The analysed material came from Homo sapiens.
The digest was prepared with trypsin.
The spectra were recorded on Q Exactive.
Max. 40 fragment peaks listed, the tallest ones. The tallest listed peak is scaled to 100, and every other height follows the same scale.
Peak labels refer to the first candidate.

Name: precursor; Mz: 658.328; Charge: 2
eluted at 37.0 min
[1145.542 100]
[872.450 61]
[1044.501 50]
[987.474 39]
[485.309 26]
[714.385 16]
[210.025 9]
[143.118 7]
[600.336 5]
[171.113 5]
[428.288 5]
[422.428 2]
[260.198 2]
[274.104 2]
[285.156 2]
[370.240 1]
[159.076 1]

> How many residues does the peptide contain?
The peptide has 14 residues.

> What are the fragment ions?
{"260.198": "y2 +LK", "428.288": "y4 +PA", "485.309": "y5 +G", "600.336": "y6 +D", "714.385": "y7 +N", "872.450": "y9 +GT", "987.474": "y10 +D", "1044.501": "y11 +G", "1145.542": "y12 +T", "171.113": "b2 +AV", "143.118": "a2", "159.076": "TG internal", "274.104": "TGD internal"}

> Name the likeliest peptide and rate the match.
AVTGDGTNDGPALK 0.99

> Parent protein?
Plasma membrane calcium-transporting ATPase 3 (ATP2B3, Q16720), residues 790 to 803; the same sequence is also encoded elsewhere (other genes: 3).

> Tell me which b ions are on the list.
b2.

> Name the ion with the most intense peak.
The peak at m/z 1145.542 is assigned to y12, which represents the last 12 residues (TGDGTNDGPALK), charge 1+.

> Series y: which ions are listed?
y2, y4, y5, y6, y7, y9, y10, y11 and y12.